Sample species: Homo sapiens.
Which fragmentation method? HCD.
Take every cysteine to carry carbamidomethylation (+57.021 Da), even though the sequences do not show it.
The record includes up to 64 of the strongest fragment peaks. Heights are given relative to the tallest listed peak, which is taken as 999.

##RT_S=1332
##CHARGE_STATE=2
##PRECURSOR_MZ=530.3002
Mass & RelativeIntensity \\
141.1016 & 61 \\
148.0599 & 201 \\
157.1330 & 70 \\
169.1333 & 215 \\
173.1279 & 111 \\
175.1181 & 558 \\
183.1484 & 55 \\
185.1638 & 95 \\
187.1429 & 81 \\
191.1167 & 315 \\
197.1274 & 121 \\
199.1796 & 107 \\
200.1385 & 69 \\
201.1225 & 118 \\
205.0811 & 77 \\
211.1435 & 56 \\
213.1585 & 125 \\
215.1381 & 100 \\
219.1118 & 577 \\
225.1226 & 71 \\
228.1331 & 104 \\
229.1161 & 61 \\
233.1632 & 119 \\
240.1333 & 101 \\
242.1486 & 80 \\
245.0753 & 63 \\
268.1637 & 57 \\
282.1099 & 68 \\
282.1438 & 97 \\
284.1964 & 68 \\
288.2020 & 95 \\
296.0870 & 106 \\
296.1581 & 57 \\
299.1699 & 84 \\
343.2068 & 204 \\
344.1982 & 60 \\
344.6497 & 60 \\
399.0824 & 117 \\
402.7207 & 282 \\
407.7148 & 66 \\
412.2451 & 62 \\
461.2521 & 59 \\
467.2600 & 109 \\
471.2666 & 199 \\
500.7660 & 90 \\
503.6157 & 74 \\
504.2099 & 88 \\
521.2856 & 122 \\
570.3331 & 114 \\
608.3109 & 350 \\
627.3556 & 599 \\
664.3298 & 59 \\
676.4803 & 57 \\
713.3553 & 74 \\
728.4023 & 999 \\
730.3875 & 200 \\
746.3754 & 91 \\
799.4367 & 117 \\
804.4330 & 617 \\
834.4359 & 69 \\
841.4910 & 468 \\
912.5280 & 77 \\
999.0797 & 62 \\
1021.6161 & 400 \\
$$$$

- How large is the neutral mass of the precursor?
  In daltons, 1058.586, from (m/z − 1.00728) × 2.

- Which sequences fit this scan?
  FALTGVQPAR 99%

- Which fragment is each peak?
  y1+ 175.12 | y3+ 343.21 | y4+ 471.27 | y5+ 570.33 | y6+ 627.36 | y7+ 728.40 | y8+ 841.49 | y9+ 912.53 | b2+ 219.11 | y8-H2O++ 412.25 | a2+ 191.12 | internal LT-CO 187.14 | internal LT-H2O 197.13 | internal VQ-CO 200.14 | internal LT 215.14 | internal VQ 228.13